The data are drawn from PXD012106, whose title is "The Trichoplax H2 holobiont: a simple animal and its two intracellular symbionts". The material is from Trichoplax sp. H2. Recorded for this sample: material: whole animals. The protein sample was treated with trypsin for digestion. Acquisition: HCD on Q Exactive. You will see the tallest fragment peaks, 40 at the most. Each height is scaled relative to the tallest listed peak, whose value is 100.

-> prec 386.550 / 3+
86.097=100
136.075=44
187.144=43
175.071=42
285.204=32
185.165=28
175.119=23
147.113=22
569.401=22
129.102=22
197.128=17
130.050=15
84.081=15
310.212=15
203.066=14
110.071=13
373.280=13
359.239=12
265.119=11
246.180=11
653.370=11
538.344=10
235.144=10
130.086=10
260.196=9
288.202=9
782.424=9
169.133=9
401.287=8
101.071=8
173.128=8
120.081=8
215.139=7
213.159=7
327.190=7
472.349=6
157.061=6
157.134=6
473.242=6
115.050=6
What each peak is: 175.119: y1, 288.202: y2, 401.287: y3, 538.344: y4, 653.370: y5, 327.190: y5++, 782.424: y6, 473.242: y7++, 213.159: b2, 185.165: a2, 86.097: immonium L/I, 110.071: immonium H, 136.075: immonium Y
Best match: IVYEDHIIR
Conf.: high
Close rivals: none
Elemental formula: C53H84N14O15; Monoisotopic mass: 1156.6241 Da; Matched intensity: 41%; Cleavages seen: 7 of 8; Precursor neutral mass: 1156.628 Da; Order taken from the database: I1-V2